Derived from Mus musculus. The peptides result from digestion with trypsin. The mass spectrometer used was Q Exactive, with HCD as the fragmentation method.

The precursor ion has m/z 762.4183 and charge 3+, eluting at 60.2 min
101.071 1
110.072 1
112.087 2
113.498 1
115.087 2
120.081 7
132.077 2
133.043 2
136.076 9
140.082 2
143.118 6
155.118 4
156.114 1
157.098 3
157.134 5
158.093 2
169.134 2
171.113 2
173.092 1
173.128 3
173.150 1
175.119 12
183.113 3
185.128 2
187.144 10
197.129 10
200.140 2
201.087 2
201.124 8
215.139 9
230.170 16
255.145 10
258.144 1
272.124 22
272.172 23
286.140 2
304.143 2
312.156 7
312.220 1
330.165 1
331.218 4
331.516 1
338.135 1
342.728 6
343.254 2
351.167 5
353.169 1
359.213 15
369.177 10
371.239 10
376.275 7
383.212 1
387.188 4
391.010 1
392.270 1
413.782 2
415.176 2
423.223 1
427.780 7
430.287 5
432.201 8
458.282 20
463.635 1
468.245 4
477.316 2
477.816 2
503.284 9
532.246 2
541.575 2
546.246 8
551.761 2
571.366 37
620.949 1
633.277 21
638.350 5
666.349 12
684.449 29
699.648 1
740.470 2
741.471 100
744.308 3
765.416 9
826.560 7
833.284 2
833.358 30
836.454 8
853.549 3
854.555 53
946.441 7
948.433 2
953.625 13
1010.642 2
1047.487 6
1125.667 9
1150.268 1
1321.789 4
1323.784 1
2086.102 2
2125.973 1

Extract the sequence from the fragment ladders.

Given a precursor m/z of 762.4183 and a charge of 3+, the neutral mass equals 2284.233 Da.

y series, C-terminal residue first, counted from water plus a proton (19.018):
y1 175.119: +156.101 = R
y2 272.172: +97.053 = P
y3 432.201: +160.029 = C(+57.02)
y4 546.246: +114.045 = N
y5 633.277: +87.031 = S
y7 833.358: +200.081 = a gap that may be A + E (this step gives no order)
y8 946.441: +113.083 = L/I
y9 1047.487: +101.046 = T
Last y ion to MH+: 1237.75 = a stretch that the mass alone does not identify

b fragments, read from the N-terminus, starting with one proton (1.007):
b1 359.213: +358.206 = E with the terminal +229.16
b2 458.282: +99.069 = V
b3 571.366: +113.084 = L/I
b4 684.449: +113.083 = L/I
b5 741.471: +57.022 = G
b6 854.555: +113.084 = L/I
b7 953.625: +99.070 = V
b8 1010.642: +57.017 = G
b9 1125.667: +115.025 = D

Between the cleavages of b 1125.667 and y 1047.487, by the precursor mass: 113.09 = L/I

Together the steps give [TMT6plex]-EVLLGLVGDLTL[gap 200.081]SNC[Carbamidomethyl]PR, with each open stretch written as its mass. L stands for leucine or isoleucine, which have the same mass.

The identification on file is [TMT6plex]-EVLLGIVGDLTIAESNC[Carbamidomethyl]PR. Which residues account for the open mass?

AE weighs 200.080, for the gap of 200.081.
Total: 2284.230 Da calculated, 2284.233 Da from the precursor.

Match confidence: 99%
Explained peaks: 112.087 immonium R-NH3, 133.043 immonium C(cam), 143.118 int(LG-CO), 157.098 int(VG), 157.134 int(IA-CO), 158.093 y1-NH3, 171.113 int(LG), 173.092 int(AE-CO), 175.119 y1, 185.128 int(IA), 187.144 int(LT-CO), 197.129 int(LT-H2O), 201.087 int(AE), 215.139 int(LT), 230.170 tag ion, 255.145 y2-NH3, 272.124 int(VGD), 272.172 y2, 286.140 int(GDL), 312.156 int(DLT-H2O), 330.165 int(DLT), 331.218 a1, 359.213 b1, 387.188 int(GDLT), 415.176 y3-NH3, 430.287 a2, 432.201 y3, 458.282 b2, 546.246 y4, 571.366 b3, 633.277 y5, 684.449 b4, 741.471 b5, 744.308 y6-H2O, 826.560 a6, 833.358 y7, 854.555 b6, 946.441 y8, 953.625 b7, 1010.642 b8, 1047.487 y9, 1125.667 b9, 1321.789 b11-H2O